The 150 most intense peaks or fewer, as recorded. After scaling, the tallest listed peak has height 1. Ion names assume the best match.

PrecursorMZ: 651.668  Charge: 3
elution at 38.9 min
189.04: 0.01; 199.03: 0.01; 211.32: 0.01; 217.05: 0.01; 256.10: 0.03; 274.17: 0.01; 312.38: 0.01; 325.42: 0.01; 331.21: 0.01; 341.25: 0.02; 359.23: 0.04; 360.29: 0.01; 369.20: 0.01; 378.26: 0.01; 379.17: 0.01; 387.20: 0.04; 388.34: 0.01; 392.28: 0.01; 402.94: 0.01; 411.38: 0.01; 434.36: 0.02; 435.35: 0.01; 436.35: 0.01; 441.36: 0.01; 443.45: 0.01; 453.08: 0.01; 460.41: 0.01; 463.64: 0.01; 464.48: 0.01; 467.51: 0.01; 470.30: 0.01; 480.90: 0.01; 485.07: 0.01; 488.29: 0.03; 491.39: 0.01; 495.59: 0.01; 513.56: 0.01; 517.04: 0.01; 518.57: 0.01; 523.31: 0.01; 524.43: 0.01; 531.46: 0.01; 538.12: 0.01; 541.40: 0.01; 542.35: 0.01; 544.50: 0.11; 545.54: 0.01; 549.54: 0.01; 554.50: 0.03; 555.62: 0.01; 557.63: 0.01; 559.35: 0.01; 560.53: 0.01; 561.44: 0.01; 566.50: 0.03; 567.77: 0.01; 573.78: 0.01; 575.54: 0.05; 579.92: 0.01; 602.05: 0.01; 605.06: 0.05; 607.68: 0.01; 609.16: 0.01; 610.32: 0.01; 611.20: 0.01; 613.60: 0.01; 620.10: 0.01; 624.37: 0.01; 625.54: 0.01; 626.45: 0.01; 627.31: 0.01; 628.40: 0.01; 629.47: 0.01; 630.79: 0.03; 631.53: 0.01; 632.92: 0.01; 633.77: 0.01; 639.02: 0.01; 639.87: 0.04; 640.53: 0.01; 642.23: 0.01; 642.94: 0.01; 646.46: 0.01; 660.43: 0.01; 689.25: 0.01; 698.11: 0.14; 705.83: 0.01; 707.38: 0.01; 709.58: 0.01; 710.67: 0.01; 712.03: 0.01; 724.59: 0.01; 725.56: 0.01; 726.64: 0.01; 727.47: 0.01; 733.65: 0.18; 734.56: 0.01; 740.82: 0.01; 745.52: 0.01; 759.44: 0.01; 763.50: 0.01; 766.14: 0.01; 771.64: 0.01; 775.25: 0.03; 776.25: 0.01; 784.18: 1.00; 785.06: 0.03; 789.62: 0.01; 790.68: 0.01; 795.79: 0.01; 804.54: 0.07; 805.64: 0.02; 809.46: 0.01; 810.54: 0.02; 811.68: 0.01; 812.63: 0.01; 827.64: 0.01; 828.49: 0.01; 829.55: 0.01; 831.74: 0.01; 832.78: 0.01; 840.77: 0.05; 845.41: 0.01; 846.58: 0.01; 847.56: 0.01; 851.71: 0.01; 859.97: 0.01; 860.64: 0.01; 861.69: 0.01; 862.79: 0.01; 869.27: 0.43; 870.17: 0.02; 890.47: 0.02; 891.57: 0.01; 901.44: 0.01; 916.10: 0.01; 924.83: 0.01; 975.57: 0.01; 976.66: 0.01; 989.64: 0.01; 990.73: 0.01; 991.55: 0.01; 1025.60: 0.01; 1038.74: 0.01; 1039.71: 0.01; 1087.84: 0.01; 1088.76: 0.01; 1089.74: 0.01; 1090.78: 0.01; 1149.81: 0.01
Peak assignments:
804.54,y8
554.50,y10^2+ +FR
605.06,y11^2+ +T
698.11,y13^2+ +SV
733.65,y14^2+ +A
784.18,y15^2+ +T
840.77,y16^2+ +I
869.27,y17^2+ +G
387.20,b4
488.29,b5 +T
575.54,b11^2+
256.10,b3-H2O
566.50,b11-H2O^2+
359.23,a4
388.34,b4 13C
805.64,y8 13C
Likeliest peptide: DTGITASVTFRPTSTSPSK
Confidence: very strong
PTMs: none | Theoretical neutral mass: 1951.9851 Da | Share of listed intensity explained: 70% | Bonds covered: 8 of 18 | Observed mass: 1951.982 Da | Order taken from the database: D1-T2, S7-V8, F10-R11, P12-K19

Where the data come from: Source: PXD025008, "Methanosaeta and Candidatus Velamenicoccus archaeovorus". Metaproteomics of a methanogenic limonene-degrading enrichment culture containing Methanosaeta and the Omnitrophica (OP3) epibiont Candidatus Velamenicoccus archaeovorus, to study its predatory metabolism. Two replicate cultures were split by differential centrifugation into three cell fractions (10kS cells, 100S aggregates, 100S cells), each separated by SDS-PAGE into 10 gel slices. Sample conditions: run type: fraction series; organism: Methanosaeta and Candidatus Velamenicoccus archaeovorus (enrichment culture); material: cells; medium: methanogenic medium with limonene as carbon source; fraction: gel slice 10. Cleavage enzyme: trypsin. Instrument = LTQ Orbitrap Velos; fragmentation = CID. MS2 resolution: low (0.5 m/z tolerance).